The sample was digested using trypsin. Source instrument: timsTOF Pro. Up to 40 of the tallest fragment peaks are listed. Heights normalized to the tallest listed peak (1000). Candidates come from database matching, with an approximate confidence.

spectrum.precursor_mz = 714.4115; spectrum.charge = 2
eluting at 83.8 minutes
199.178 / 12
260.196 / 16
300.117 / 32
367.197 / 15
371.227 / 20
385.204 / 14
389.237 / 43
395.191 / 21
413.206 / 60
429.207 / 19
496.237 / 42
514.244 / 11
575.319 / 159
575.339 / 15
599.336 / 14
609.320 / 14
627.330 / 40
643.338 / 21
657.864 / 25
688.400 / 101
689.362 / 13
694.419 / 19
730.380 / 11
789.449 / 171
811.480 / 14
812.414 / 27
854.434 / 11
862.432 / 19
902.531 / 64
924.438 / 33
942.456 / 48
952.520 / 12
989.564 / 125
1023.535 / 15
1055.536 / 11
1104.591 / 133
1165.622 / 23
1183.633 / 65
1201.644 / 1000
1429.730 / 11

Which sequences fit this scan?
1. IIPDSLTIWELK (confidence 99%)

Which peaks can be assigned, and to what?
1201.644 y10 | 789.449 y6 | 575.319 y4 | 1104.591 y9 | 989.564 y8 | 688.400 y5 | 1183.633 y10-18 | 902.531 y7 | 389.237 y3 | 627.330 internal PDSLTI | 300.117 internal PDS | 657.864 y11^2+ | 371.227 y3-18 | 260.196 y2 | 199.178 a2

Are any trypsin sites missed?
Missed sites: 0.